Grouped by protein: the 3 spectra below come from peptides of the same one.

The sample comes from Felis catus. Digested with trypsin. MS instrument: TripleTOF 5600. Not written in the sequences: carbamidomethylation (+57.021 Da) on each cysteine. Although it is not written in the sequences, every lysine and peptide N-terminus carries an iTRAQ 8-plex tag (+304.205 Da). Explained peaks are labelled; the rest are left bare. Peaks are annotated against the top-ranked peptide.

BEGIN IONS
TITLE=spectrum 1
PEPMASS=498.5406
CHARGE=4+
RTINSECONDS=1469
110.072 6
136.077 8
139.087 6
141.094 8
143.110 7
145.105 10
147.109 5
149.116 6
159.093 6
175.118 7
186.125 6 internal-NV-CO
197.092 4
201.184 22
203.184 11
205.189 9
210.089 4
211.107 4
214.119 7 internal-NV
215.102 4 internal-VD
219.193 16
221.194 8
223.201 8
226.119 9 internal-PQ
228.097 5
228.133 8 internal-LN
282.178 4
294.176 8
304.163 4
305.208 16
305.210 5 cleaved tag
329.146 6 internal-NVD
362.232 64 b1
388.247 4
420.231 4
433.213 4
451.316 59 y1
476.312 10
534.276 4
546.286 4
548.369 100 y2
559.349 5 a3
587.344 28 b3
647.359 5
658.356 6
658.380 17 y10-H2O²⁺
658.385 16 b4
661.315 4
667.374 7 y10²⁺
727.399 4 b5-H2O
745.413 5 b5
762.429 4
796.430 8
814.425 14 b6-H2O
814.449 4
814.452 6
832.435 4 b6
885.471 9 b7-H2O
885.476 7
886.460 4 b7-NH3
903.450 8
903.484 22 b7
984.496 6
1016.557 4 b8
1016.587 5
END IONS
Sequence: GPQASSALNVDVPK
Match confidence: near certain, 99%

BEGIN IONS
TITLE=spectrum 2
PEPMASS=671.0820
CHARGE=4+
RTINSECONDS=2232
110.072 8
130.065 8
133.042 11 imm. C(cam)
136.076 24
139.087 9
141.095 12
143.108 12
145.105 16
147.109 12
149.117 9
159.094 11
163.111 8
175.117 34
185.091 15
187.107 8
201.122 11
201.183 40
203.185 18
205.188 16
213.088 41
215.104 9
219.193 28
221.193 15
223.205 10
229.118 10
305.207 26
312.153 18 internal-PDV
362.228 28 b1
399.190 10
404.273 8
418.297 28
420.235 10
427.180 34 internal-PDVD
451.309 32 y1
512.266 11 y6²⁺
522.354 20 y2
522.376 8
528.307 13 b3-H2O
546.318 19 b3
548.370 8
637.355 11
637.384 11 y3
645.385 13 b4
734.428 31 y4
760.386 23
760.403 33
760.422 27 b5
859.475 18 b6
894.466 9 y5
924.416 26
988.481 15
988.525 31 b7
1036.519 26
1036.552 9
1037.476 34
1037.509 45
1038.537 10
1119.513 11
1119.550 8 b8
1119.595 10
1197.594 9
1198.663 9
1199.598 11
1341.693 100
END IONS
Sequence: GPSVDVEMPDVDLECPDAK
Match confidence: near certain, 99%

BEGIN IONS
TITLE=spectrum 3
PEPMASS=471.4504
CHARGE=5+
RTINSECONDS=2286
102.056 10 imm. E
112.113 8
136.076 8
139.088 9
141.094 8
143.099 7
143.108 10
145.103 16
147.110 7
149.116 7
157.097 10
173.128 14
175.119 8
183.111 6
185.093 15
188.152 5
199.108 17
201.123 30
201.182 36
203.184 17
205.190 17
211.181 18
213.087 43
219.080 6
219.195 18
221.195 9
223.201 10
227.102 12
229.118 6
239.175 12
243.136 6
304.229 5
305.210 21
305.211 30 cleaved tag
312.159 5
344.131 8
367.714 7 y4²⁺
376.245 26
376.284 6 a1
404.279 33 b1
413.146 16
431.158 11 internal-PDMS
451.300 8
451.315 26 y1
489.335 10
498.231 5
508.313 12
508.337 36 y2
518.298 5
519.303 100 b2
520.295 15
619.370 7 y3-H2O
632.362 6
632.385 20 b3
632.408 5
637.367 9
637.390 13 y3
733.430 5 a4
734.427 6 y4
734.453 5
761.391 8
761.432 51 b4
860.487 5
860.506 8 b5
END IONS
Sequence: VDIEVPDMSIESPEGK
Match confidence: near certain, 99%

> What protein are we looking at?
AHNAK nucleoprotein (AHNAK, A0ABI8ARF9).